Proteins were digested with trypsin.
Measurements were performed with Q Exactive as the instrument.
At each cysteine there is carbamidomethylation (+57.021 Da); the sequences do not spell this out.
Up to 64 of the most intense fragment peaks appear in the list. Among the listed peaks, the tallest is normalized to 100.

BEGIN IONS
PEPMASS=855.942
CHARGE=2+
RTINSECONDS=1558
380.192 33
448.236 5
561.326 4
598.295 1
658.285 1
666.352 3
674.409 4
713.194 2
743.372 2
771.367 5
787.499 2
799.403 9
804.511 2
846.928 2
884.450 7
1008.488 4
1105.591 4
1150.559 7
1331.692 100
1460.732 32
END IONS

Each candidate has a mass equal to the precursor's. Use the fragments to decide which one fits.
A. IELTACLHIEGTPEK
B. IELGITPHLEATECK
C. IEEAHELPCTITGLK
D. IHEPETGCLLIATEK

The peptide is IHEPETGCLLIATEK (D).

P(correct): 0.99
Peaks accounted for:
* 380.192 = b3
* 448.236 = y4
* 561.326 = y5
* 658.285 = int(PETGCL)
* 666.352 = y12++
* 674.409 = y6
* 787.499 = y7
* 799.403 = y14++
* 846.928 = prec-H2O++
* 1105.591 = y10
* 1150.559 = b10
* 1331.692 = y12
* 1460.732 = y13